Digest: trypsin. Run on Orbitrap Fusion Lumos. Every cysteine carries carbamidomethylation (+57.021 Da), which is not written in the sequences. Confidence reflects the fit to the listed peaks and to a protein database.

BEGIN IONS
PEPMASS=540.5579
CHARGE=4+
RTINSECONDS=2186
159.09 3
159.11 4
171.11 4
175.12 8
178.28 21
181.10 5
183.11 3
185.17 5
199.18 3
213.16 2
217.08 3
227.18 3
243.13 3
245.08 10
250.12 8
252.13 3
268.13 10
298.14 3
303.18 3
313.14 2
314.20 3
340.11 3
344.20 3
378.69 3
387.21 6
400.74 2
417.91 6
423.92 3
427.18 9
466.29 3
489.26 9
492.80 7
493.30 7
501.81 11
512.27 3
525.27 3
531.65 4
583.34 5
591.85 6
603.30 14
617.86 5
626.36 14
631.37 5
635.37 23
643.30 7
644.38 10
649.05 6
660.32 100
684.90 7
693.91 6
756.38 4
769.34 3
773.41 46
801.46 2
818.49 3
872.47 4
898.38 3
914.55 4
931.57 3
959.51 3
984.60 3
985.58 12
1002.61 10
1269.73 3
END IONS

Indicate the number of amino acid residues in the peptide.
Residue count: 19.

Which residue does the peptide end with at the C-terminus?
Arginine, i.e. R.

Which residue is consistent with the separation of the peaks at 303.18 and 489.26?
For a gap of 186.08, the match is tryptophan (W), with residue mass 186.08.

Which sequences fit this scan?
QKTPHLIIAPTSVLGNWQR
Match confidence: confident

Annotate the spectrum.
660.32 (y5), 773.41 (y6), 635.37 (b12-18^2+), 603.30 (y4), 985.58 (b9-17), 501.81 (b9^2+), 1002.61 (b9), 644.38 (b12^2+), 489.26 (y3), 175.12 (y1), 643.30 (y5-17), 684.90 (b13-18^2+), 492.80 (b9-18^2+), 493.30 (b9-17^2+), 387.21 (y6^2+), 591.85 (b11-18^2+), 693.91 (b13^2+), 185.17 (internal VL-28), 872.47 (y7), 914.55 (b8-17), 171.11 (internal LG), 756.38 (y6-17), 818.49 (b7), 984.60 (b9-18), 303.18 (y2), 159.09 (imm(W)), 1269.73 (b12-18), 378.69 (y6-17^2+), 344.20 (b6-18^2+), 227.18 (internal LI), 959.51 (y8), 466.29 (b8^2+), 199.18 (internal LI-28), 931.57 (b8), 801.46 (b7-17), 213.16 (internal VL), 400.74 (b7-18^2+)